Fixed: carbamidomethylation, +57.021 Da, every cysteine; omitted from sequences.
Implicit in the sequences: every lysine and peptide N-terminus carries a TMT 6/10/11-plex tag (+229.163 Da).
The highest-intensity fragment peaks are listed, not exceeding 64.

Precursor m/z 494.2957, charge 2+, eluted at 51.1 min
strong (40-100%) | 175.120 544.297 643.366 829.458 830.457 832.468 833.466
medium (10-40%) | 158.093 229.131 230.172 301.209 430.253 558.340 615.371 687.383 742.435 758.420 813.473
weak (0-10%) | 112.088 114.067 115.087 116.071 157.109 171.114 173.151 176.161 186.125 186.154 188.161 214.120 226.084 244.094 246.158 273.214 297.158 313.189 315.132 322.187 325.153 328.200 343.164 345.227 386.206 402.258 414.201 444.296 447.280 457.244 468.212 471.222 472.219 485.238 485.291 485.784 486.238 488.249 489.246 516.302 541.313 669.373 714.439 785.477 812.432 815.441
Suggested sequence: AENVVAR
Match confidence: 99%
Alternative assignments: none in contention
PTMs: only the fixed ones
Elemental formula: C39[13C]4H75N12[15N]O13
Error: +5.7 ppm
Matched intensity: 66%
Backbone bonds with an ion: 6 of 6
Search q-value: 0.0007
Protein: Proton-translocating NADH-quinone oxidoreductase, chain L (Dhaf_3743, B8FRJ9)
Position in protein: 539-545
Taxon: Desulfitobacterium hafniense
Neutral mass: 986.577 Da
Stretches of unproven order: none
Ions assigned: imm R-NH3 = 112.088 | y1-H2O = 157.109 | y1-NH3 = 158.093 | VA internal = 171.114 | y1 = 175.120 | NV-CO internal = 186.125 | NV internal = 214.120 | EN-H2O internal = 226.084 | y2-NH3 = 229.131 | intact tag = 230.172 | EN internal = 244.094 | y2 = 246.158 | a1 = 273.214 | b1 = 301.209 | NVV internal = 313.189 | ENV-H2O internal = 325.153 | y3-NH3 = 328.200 | ENV internal = 343.164 | y3 = 345.227 | a2 = 402.258 | b2 = 430.253 | y4 = 444.296 | prec-H2O(2+) = 485.291 | prec-NH3(2+) = 485.784 | a3 = 516.302 | y5-NH3 = 541.313 | b3 = 544.297 | y5 = 558.340 | a4 = 615.371 | b4 = 643.366 | y6-H2O = 669.373 | y6 = 687.383 | a5 = 714.439 | b5 = 742.435 | a6 = 785.477 | b6 = 813.473

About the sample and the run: This sample is of Desulfitobacterium hafniense DCB-2 origin. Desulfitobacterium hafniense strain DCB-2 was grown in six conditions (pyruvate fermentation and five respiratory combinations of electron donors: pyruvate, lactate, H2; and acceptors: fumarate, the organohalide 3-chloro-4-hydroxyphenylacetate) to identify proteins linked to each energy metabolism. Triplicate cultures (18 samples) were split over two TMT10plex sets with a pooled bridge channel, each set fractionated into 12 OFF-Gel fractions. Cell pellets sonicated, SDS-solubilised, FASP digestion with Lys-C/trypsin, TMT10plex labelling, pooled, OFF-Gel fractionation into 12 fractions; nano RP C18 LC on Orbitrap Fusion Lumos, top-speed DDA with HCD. Recorded for this sample: strain: DCB-2; material: cells; extract: OFF-Gel peptide fraction; fraction: 04. The proteins had been digested by trypsin. Fragmentation was carried out by HCD, with Orbitrap Fusion Lumos as the instrument.